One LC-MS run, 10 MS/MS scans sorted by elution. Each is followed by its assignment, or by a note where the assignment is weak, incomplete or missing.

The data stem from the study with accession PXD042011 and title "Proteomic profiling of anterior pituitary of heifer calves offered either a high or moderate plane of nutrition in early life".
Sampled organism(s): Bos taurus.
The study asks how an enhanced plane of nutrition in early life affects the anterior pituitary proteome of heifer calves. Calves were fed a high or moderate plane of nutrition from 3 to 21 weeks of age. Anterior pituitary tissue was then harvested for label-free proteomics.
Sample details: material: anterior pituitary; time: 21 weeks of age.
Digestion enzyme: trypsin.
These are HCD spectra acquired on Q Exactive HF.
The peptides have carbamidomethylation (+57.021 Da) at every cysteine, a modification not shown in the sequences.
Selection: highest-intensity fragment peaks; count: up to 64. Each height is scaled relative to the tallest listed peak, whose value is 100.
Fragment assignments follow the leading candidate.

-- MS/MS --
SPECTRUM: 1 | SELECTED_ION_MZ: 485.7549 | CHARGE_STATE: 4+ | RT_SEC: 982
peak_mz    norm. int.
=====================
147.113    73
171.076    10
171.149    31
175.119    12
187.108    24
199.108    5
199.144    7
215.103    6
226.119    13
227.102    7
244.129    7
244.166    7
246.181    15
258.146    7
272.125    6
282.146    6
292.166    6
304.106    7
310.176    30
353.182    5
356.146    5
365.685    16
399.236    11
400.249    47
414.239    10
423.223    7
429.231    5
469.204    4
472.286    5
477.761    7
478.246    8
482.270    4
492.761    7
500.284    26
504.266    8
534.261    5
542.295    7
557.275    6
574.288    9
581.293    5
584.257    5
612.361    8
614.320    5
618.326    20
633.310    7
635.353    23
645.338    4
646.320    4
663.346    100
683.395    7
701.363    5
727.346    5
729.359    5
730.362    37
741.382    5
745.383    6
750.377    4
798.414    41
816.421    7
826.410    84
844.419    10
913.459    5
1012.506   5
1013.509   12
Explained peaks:
147.11  y1
730.36  y6
171.15  a2
365.69  y6^2
246.18  y2
1013.51  y9
504.27  y4
199.14  b2
633.31  y5
614.32  y17^3
581.29  y16^3
356.15  int. PEE
584.26  int. PEEEV
Candidates, best first:
1. VVDKGGENKPSVPEEEVK (90%)
Mass error: +0.3 ppm
Intensity explained: 25%
Source protein: Collagen alpha-1(XIV) chain (COL14A1, E1BA17)

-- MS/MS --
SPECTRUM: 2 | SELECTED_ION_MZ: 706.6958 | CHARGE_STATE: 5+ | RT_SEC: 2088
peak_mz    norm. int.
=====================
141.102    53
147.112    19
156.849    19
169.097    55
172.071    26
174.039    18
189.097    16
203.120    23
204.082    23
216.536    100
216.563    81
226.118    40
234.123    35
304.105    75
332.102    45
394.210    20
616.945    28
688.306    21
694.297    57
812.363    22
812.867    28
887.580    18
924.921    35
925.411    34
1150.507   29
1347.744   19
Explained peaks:
304.11  a3
694.30  y6
332.10  b3
226.12  int. APG
924.92  y18^2
812.87  y15^2 M+1
616.95  y18^3
172.07  b2
812.36  y15^2
394.21  int. PAPGA
147.11  y1
Candidates, best first:
1. GNCFCYGHASQCAPAPGAPAHAEGMVHGACVCK (60%)

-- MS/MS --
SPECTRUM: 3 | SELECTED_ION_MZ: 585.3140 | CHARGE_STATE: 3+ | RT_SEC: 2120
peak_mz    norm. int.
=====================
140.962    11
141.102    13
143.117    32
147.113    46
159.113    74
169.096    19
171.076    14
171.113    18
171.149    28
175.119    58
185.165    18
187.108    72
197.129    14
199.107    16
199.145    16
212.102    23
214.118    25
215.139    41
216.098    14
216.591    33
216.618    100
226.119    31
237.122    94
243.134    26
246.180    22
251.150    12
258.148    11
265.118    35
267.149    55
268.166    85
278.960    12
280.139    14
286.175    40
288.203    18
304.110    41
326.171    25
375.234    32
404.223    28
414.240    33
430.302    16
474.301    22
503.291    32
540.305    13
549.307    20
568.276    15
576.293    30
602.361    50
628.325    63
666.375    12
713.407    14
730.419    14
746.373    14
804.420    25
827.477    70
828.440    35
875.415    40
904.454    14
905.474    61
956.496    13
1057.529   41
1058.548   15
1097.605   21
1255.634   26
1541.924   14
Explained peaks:
268.17  b3-18
159.11  a2
187.11  b2
628.33  y11^2
147.11  y1
1057.53  y9
286.18  b3
828.44  y7
1255.63  y11
804.42  b15^2
246.18  y2
169.10  b2-18
430.30  y4
746.37  b14-17^2
956.50  y8
Candidates, best first:
1. VSVVNPTTQCTHALVK (99%)
Mass error: +0.5 ppm
Intensity explained: 30%
Source protein: Glypican 4 (GPC4, F1MCX1)
Another precursor seems to contribute: ELTPQVVSAAR (2+, m/z 585.83): y1 175.12, b2 243.13, y4 404.22, y5 503.29, y6 602.36, y7 730.42, y8 827.48

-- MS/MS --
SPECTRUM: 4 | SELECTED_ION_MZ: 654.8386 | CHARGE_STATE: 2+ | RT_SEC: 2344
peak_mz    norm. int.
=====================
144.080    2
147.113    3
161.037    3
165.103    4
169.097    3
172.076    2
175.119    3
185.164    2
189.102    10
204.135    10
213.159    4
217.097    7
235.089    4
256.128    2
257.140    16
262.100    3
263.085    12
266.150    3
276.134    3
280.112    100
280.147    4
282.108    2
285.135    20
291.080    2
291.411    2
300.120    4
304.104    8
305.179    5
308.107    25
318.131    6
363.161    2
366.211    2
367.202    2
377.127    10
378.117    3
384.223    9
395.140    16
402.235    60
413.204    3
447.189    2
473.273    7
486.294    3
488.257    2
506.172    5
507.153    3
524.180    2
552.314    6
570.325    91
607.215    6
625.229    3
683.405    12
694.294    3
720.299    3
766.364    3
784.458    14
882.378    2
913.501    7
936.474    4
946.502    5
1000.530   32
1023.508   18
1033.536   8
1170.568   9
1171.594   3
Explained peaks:
1033.54  y9
946.50  y8
276.13  b2
175.12  y1
363.16  b3
488.26  y4
Candidates, best first:
1. FQSPVVYANQR (90%)
Mass error: +0.3 ppm
Intensity explained: 4%

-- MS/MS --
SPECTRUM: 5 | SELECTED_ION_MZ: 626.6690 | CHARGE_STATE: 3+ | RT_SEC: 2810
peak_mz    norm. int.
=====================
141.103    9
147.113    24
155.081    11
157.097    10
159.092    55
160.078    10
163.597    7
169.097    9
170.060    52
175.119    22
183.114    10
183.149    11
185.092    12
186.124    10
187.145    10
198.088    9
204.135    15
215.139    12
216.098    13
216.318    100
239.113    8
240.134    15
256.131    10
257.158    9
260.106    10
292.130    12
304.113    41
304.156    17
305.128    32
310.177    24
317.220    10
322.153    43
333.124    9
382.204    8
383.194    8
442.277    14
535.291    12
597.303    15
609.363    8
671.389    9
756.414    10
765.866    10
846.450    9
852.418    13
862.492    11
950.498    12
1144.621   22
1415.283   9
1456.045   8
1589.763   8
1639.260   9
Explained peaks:
159.09  immonium W
322.15  a2
310.18  y2
147.11  y1
1144.62  y11
862.49  y8
756.41  y14-17^2
846.45  y15^2
609.36  y5
382.20  int. QGPV
Candidates, best first:
1. WYQQKPGQGPVSVIYK (90%)
Mass error: +0.9 ppm
Intensity explained: 25%
Source protein: Ig-like domain-containing protein (A6QM09)

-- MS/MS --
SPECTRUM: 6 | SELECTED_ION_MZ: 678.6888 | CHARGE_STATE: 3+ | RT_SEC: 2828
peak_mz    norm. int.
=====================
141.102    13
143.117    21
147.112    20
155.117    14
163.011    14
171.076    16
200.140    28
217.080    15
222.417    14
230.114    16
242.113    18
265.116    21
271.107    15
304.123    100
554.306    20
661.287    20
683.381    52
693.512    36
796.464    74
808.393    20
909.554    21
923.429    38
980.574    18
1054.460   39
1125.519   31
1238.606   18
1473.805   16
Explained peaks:
796.46  b7
683.38  b6
1054.46  y9
923.43  y8
1125.52  y10
909.55  b8
808.39  y7
147.11  y1
980.57  b9
1238.61  y11
217.08  int. DT
Candidates, best first:
1. VREVQALLAMDTDETSKK (90%)
Mass error: -0.9 ppm
Intensity explained: 48%
Source protein: Laminin subunit alpha-5 (LAMA5, A0A3Q1MA79)

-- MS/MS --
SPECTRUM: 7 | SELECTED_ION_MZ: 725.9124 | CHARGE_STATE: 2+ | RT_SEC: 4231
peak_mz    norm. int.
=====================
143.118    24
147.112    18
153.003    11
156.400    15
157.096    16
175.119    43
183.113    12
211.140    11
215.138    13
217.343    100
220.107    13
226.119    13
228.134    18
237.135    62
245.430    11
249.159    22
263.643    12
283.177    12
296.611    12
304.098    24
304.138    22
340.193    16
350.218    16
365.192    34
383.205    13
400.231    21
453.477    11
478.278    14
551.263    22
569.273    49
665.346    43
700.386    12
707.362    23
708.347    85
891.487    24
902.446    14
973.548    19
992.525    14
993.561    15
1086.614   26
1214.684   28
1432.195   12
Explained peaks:
237.14  b2
175.12  y1
365.19  b3
1214.68  y10
1086.61  y9
973.55  y8
478.28  b4
Candidates, best first:
1. VHQLWLSVEALR (90%)
Mass error: +0.7 ppm
Intensity explained: 23%
Source protein: MICOS complex subunit MIC60 (IMMT, F1MXX0)

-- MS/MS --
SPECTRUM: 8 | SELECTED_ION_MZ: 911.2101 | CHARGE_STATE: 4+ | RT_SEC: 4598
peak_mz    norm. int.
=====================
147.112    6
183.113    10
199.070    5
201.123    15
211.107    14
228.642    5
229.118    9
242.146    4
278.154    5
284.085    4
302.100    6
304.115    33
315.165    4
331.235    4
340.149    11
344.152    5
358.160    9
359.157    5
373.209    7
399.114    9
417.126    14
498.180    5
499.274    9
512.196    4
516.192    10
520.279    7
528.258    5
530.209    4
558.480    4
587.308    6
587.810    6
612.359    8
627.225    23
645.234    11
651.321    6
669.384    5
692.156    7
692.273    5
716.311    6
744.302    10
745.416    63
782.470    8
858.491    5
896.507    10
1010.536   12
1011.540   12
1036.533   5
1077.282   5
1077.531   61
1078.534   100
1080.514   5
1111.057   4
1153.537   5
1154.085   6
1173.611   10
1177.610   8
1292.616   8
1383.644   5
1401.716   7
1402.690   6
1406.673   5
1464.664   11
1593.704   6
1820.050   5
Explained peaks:
745.42  y7
201.12  y2-17
1011.54  b9 M+1
1010.54  b9
896.51  b8
1173.61  b10
499.27  b4
612.36  b5
782.47  b7
1401.72  y13
373.21  y7^2
587.81  b10^2 M+1
147.11  y1
587.31  b10^2
669.38  b6
858.49  y8
1406.67  b12-17
1383.64  b24-18^2
1036.53  y19^2
331.24  y3
Candidates, best first:
1. RGWVLGLNNYYSFASQQQKPEDTTIPSTELAK (60%)
2. RGWVLGINNYYSFASQQQKPEDTTIPSTELAK (30%)
Another precursor seems to contribute: EVEGDDVPESIMLEMK (2+, m/z 910.92): b2 229.12, y2 278.15, b3 358.16, y4 520.28, b5 530.21, b6 645.23, y5 651.32, b7 744.30, y9 1077.53

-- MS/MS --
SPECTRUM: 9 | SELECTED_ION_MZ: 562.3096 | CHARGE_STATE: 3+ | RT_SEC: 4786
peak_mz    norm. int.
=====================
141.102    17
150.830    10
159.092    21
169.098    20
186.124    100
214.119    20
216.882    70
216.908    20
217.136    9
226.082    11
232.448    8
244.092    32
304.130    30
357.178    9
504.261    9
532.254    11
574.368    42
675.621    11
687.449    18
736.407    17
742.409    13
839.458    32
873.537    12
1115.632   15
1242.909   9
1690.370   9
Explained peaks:
186.12  a2
574.37  y5
244.09  int. NE
159.09  immonium W
214.12  b2
687.45  y6
736.41  y12^2
1115.63  y9
873.54  y7
226.08  int. NE-18
357.18  int. NEL
Candidates, best first:
1. NVNELNQWLSALRK (90%)
Mass error: +0.8 ppm
Intensity explained: 52%
Source protein: RAS protein activator like 1 (RASAL1, A0A3Q1N802)

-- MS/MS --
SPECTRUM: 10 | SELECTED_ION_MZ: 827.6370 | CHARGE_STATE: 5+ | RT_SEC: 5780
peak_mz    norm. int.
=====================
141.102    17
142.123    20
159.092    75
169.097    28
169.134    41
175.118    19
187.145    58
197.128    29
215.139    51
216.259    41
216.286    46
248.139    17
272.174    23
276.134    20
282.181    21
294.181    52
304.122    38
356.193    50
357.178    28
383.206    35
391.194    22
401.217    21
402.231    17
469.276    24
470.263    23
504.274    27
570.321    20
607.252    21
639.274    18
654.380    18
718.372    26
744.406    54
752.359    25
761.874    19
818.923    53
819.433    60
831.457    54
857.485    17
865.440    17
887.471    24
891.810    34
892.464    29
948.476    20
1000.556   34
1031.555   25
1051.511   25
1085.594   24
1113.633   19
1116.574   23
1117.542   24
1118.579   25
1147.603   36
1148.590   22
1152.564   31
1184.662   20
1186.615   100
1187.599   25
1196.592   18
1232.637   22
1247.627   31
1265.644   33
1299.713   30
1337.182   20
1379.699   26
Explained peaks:
159.09  immonium W
187.15  a2
294.18  y2
215.14  b2
1147.60  y10
383.21  y10^3
891.81  y23^3
1265.64  b11
1152.56  b10
1247.63  b11-18
197.13  b2-18
1379.70  b24^2
1187.60  y20-18^2
391.19  y6^2
282.18  int. ALP
401.22  b3
1337.18  y23^2
1196.59  y20^2
Candidates, best first:
1. ITWLAETEHALPVPAICVTYEHLITKPVLGKDEDFK (90%)
Mass error: -1.5 ppm
Intensity explained: 31%
Source protein: Bifunctional glutamate/proline--tRNA ligase (EPRS1, A0AAA9TMZ2)
Another precursor seems to contribute: QEVITEVIPMLEVR (2+, m/z 828.45): y1 175.12, b3 357.18, b4 470.26, y6 744.41, y7 857.49, y9 1085.59